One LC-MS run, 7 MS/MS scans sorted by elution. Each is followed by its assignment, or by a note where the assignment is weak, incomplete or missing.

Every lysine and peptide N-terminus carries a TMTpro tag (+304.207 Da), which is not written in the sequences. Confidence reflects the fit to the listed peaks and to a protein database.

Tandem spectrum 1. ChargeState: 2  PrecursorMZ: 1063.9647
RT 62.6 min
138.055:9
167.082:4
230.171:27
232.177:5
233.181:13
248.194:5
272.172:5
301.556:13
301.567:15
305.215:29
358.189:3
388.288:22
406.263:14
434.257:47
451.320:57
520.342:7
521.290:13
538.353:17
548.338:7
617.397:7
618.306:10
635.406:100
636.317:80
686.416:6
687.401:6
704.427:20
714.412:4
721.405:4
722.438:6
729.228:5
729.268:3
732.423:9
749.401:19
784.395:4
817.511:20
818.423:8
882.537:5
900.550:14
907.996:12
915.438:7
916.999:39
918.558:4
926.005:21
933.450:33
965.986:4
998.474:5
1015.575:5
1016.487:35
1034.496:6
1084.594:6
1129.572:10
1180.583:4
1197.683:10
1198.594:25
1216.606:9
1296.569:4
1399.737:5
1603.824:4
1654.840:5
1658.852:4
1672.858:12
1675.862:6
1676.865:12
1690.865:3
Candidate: ESDLS(ph)DT(ph)LS(ph)PSK
Est. probability: 0.98
Modified residues: phosphorylation on S5, phosphorylation on T7 and phosphorylation on S9; Calculated monoisotopic mass: 2125.9120 Da; From protein: Sarcolemmal membrane-associated protein (Slmap, Q3URD3)
Annotation: 451.32 = y1, 538.35 = y2, 635.41 = y3, 434.26 = b1, 521.29 = b2, 636.32 = b3, 749.40 = b4, 520.34 = y2-H2O, 617.40 = y3-H2O, 704.43 = y4-H3PO4, 784.40 = y4-H2O, 817.51 = y5-H3PO4, 618.31 = b3-H2O, 818.42 = b5-H3PO4, 933.45 = b6-H3PO4, 406.26 = a1, 721.41 = a4, 305.22 = intact tag

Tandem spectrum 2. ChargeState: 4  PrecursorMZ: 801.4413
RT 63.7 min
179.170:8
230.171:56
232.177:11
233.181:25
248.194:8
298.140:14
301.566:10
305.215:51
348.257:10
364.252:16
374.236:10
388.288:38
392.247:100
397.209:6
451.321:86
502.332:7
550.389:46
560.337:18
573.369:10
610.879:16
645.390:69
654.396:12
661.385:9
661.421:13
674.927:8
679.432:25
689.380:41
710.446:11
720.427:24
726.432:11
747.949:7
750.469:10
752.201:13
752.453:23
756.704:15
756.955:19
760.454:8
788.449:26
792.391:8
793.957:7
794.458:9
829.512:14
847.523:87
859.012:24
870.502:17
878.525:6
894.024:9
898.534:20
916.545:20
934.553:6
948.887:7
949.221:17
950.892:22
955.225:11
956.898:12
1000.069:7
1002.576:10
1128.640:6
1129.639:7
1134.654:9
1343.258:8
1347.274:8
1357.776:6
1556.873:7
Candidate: SPAEVKS(ph)PAEAKS(ph)PAEVK at M+1
Est. probability: 0.95
Modified residues: phosphorylation on S7 and phosphorylation on S13; Calculated monoisotopic mass: 3200.7241 Da; From protein: Neurofilament heavy polypeptide (Nefh, P19246)
Annotation: 451.32 = y1, 550.39 = y2, 679.43 = y3, 750.47 = y4, 847.52 = y5, 392.25 = b1, 560.34 = b3, 689.38 = b4, 788.45 = b5, 610.88 = b6++, 661.42 = y3-H2O, 829.51 = y5-H2O, 916.55 = y6-H3PO4, 674.93 = y7-H3PO4++, 710.45 = y8-H3PO4++, 859.01 = y11-H3PO4++, 645.39 = b7-H3PO4++, 793.96 = b10-H3PO4++, 364.25 = a1, 661.39 = a4, 760.45 = a5, 298.14 = internal PAE, 397.21 = internal PAEV, 305.22 = intact tag, 794.46 = b10-H3PO4++ isotope

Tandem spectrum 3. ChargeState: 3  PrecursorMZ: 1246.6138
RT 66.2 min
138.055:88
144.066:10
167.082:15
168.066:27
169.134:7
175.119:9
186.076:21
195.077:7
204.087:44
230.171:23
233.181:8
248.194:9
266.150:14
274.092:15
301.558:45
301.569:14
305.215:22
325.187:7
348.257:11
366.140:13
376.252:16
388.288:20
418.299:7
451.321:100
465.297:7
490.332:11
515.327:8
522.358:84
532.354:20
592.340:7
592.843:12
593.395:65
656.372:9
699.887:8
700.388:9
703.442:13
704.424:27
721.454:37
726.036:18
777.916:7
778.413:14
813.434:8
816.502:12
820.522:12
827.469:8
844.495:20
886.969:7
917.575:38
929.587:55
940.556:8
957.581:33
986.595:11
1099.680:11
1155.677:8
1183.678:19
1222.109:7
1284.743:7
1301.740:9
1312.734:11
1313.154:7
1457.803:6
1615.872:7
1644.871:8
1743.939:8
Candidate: ARPSQLPEQSSS(ph)AQQNGSVSDIS(ph)PVQAAK at M+2
Est. probability: 0.55
Other possibilities: ARPSQLPEQSS(ph)SAQQNGSVSDIS(ph)PVQAAK at M+2 - 0.35
From protein: Kinesin-like protein KIF2A (Kif2a, P28740)
Annotation for the first candidate: 451.32 = y1, 522.36 = y2, 593.40 = y3, 721.45 = y4, 820.52 = y5, 917.58 = y6, 376.25 = b1, 532.35 = b2, 844.50 = b5, 957.58 = b6, 1183.68 = b8, 592.34 = b8++, 656.37 = b9++, 699.89 = b10++, 703.44 = y4-H2O, 704.42 = y4-NH3, 986.60 = y7-H3PO4, 1099.68 = y8-H3PO4, 1301.74 = y10-H3PO4, 515.33 = b2-NH3, 827.47 = b5-NH3, 940.56 = b6-NH3, 777.92 = b12-H3PO4++, 813.43 = b13-H3PO4++, 348.26 = a1, 816.50 = a5, 929.59 = a6, 1155.68 = a8, 325.19 = internal PVQ, 305.22 = intact tag, 592.84 = b8++ isotope, 700.39 = b10++ isotope, 778.41 = b12-H3PO4++ isotope

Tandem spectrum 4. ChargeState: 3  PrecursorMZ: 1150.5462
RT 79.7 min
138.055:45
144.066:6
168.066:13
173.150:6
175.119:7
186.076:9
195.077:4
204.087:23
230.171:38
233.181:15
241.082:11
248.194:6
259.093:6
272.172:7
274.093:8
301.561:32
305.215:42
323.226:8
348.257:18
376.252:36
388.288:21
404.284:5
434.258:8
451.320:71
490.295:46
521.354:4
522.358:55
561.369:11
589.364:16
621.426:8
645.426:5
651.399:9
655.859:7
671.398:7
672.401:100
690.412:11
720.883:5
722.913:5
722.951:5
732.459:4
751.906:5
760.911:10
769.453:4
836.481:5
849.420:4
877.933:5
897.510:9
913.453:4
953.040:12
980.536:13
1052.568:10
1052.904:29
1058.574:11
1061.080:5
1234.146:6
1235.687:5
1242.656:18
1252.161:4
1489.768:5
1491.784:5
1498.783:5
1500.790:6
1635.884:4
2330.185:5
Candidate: ANVT(ph)PQS(ph)S(ph)SELRPTTTAALGSGQEAK
Est. probability: 0.40
Annotation: 451.32 = y1, 522.36 = y2, 651.40 = y3, 836.48 = y5, 980.54 = y7, 1235.69 = y10, 1635.88 = y14, 953.04 = y16++, 1061.08 = y18++, 376.25 = b1, 490.30 = b2, 589.36 = b3, 760.91 = y13-H2O++, 1052.57 = y18-NH3++, 672.40 = b4-H3PO4, 769.45 = b5-H3PO4, 849.42 = b5-H2O, 897.51 = b6-H3PO4, 348.26 = a1, 561.37 = a3, 305.22 = intact tag

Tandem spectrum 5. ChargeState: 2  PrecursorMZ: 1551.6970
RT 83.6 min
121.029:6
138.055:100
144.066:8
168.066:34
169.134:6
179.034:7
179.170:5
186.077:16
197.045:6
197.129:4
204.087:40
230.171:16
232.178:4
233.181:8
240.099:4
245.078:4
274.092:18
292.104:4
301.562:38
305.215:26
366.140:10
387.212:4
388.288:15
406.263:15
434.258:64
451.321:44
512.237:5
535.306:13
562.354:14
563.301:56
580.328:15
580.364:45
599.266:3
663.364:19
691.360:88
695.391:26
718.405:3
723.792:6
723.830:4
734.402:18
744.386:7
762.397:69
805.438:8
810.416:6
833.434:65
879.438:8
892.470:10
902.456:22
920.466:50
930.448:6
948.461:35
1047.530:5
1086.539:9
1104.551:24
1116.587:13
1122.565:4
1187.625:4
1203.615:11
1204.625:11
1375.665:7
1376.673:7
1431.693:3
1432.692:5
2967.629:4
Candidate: EEQAASPVAEDVGDVGVS(ph)S(ph)DDEK at M+1
Est. probability: 0.99
Modified residues: phosphorylation on S18 and phosphorylation on S19; Calculated monoisotopic mass: 3100.3660 Da; From protein: Phosphatidate phosphatase LPIN2 (Lpin2, Q99PI5)
Annotation: 451.32 = y1, 580.36 = y2, 695.39 = y3, 810.42 = y4, 434.26 = b1, 563.30 = b2, 691.36 = b3, 762.40 = b4, 833.43 = b5, 920.47 = b6, 1116.59 = b8, 1187.63 = b9, 1431.69 = b11, 562.35 = y2-H2O, 879.44 = y5-H3PO4, 744.39 = b4-H2O, 902.46 = b6-H2O, 406.26 = a1, 535.31 = a2, 663.36 = a3, 734.40 = a4, 805.44 = a5, 892.47 = a6, 169.13 = internal PV-CO, 197.13 = internal PV, 245.08 = internal ED, 512.24 = internal PVAED, 305.22 = intact tag, 1432.69 = b11 isotope

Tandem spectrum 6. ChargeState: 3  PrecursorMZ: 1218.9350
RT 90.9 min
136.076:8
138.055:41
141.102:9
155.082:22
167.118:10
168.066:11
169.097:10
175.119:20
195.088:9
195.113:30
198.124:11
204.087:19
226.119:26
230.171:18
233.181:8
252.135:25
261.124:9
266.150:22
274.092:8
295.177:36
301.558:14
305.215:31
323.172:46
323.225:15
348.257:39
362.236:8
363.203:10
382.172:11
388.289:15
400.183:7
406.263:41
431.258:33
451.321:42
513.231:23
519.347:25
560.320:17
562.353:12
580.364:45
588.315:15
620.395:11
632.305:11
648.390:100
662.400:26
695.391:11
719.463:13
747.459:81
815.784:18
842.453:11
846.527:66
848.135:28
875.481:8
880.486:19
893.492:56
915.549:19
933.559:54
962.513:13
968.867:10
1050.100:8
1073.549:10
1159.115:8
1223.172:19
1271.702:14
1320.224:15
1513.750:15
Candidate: TLEVVSPSQSVTGSAGHTPYYQS(ph)PTDEK at M+1
Est. probability: 0.90
Modified residues: phosphorylation on S23; Calculated monoisotopic mass: 3652.7795 Da; From protein: Microtubule-associated protein 1B (Map1b, P14873)
Annotation: 451.32 = y1, 580.36 = y2, 695.39 = y3, 893.49 = y5, 406.26 = b1, 519.35 = b2, 648.39 = b3, 747.46 = b4, 846.53 = b5, 933.56 = b6, 562.35 = y2-H2O, 875.48 = y5-H2O, 962.51 = y6-H3PO4, 1513.75 = y10-H3PO4, 915.55 = b6-H2O, 620.40 = a3, 719.46 = a4, 195.09 = internal GH, 261.12 = internal PY, 400.18 = internal SPSQ, 136.08 = Y immonium, 305.22 = intact tag

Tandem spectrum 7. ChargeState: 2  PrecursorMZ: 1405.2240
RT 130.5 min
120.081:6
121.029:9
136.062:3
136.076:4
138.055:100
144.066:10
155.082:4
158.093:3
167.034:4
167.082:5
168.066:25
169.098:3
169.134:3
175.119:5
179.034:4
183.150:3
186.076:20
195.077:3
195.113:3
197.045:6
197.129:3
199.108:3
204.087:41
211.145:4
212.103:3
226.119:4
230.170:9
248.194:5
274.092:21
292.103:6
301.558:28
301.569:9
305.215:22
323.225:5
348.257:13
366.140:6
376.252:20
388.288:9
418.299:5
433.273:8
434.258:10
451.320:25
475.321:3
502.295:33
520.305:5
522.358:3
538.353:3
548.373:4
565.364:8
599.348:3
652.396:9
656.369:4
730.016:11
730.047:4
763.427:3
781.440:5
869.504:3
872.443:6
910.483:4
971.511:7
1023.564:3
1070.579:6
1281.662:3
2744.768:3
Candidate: AGS(ph)PGSEVVTLQQFLEESNK at M+1
Est. probability: 0.85
Other possibilities: AGSPGS(ph)EVVTLQQFLEESNK at M+1 - 0.15
Modified residues: phosphorylation on S3; Calculated monoisotopic mass: 2807.4240 Da; From protein: Girdin (Ccdc88a, Q5SNZ0)
Annotation for the first candidate: 451.32 = y1, 565.36 = y2, 652.40 = y3, 781.44 = y4, 910.48 = y5, 1023.56 = y6, 376.25 = b1, 433.27 = b2, 763.43 = y4-H2O, 1281.66 = y8-NH3, 502.30 = b3-H3PO4, 599.35 = b4-H3PO4, 656.37 = b5-H3PO4, 872.44 = b7-H3PO4, 971.51 = b8-H3PO4, 1070.58 = b9-H3PO4, 348.26 = a1, 120.08 = F immonium, 305.22 = intact tag

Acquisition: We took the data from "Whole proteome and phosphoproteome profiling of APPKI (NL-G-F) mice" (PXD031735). Taxon: Mus musculus. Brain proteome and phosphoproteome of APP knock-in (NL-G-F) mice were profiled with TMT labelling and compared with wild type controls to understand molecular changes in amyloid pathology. The sample: material: brain. Proteolysis was carried out with trypsin. The fragmentation method was HCD, and the measurements were made on Q Exactive HF.